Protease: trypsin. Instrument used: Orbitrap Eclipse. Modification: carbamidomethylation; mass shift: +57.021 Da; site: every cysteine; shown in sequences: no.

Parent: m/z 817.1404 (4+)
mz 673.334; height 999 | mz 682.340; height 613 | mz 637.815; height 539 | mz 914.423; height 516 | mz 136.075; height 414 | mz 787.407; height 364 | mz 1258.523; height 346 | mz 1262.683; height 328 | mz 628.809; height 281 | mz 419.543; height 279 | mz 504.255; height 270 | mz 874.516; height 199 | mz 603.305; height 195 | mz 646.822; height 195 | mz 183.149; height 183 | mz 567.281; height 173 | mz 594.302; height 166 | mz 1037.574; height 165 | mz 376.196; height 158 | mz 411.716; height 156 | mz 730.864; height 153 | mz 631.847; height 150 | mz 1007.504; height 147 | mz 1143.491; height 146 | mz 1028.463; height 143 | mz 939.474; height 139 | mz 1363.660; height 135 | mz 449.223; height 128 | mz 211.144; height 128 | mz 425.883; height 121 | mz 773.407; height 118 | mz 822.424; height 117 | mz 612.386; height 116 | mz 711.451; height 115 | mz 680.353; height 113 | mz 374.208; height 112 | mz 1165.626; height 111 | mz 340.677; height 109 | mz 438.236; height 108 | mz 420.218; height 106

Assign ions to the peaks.
y3 at 438.236, y4 at 567.281, y7 at 914.423, y8 at 1028.463, y9 at 1143.491, y10 at 1258.523, b6 at 680.353, b6(2+) at 340.677, b7(2+) at 376.196, b8 at 822.424, b8(2+) at 411.716, b11 at 1007.504, b11(2+) at 504.255, b13(2+) at 603.305, b14(2+) at 646.822, b15 at 1363.660, b15(2+) at 682.340, b16(2+) at 730.864, b17(2+) at 787.407, b13-H2O(2+) at 594.302, b14-H2O(2+) at 637.815, b15-H2O(2+) at 673.334, int PI-CO at 183.149, int PI at 211.144, int PIY at 374.208, immonium Y at 136.075

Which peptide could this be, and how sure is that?
RGSELHAAAGGPTSAPIYASIDDNPSYEQYK
Certainty: confident, 99%
Probably co-isolated: EVGSPGAYYVAPAVVR [z=2] - y6 at 612.386, y7 at 711.451, y8 at 874.516, y9 at 1037.574, y12 at 1262.683